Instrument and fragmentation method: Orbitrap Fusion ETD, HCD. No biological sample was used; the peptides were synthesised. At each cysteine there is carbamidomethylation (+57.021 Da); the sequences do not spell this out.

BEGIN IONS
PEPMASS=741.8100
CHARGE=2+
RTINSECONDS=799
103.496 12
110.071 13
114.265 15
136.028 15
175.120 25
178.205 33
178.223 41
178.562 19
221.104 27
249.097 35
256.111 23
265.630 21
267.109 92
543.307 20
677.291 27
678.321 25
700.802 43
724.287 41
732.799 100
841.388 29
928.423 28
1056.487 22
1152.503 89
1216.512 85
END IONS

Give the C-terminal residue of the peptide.
Residue: arginine (R).

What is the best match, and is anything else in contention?
EHCQSYVEM(ox)QR (99%)

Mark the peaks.
175.12 -> y(1) | 678.32 -> y(5) | 841.39 -> y(6) | 928.42 -> y(7) | 1056.49 -> y(8) | 1216.51 -> y(9) | 677.29 -> y(10)^2 | 267.11 -> b(2) | 1152.50 -> y(9)-64 | 249.10 -> b(2)-18 | 732.80 -> parent-18^2 | 110.07 -> imm(H)

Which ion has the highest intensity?
The ion observed at m/z 732.799 is parent-18^2. It represents the whole peptide after loss of water.

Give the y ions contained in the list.
y1, y5, y6, y7, y8, y9 and y10.